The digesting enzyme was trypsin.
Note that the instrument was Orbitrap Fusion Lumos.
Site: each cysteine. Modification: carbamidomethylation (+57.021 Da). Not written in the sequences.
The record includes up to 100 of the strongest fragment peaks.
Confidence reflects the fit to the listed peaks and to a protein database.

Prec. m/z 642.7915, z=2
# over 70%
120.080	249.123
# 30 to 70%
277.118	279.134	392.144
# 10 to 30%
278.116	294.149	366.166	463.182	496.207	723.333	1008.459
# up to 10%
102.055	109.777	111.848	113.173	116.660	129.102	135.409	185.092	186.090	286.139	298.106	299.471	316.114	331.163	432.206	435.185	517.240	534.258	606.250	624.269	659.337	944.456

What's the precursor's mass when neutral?
1283.568 Da, which is the difference m/z − 1.00728 multiplied by 2.

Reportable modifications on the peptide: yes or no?
Yes, oxidation on M10.

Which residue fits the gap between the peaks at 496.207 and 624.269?
The gap is 128.062, which matches glutamine (Q), residue mass 128.059.

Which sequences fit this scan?
FEDAVVQSDM[+15.9949]K
Match confidence: almost certain

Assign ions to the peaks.
  120.080 imm F
  249.123 a2
  277.118 b2
  392.144 b3
  294.149 y2
  723.333 y6
  463.182 b4
  496.207 y4
  1008.459 y9
  624.269 y5
  432.206 y4-CH4SO
  129.102 y1-H2O
  659.337 y6-CH4SO
  286.139 int DAV
  606.250 y5-H2O
  435.185 a4
  316.114 int EDA
  298.106 int EDA-H2O
  102.055 imm E

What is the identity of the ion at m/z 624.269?
The annotation at m/z 624.269 is y5, which stands for the last 5 residues (QSDMK), charge 1+.

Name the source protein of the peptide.
Heat shock 70 kDa protein (hspa1l.S, Q8AVE2), residues 78 to 88; the same sequence is also encoded elsewhere (other genes: 4).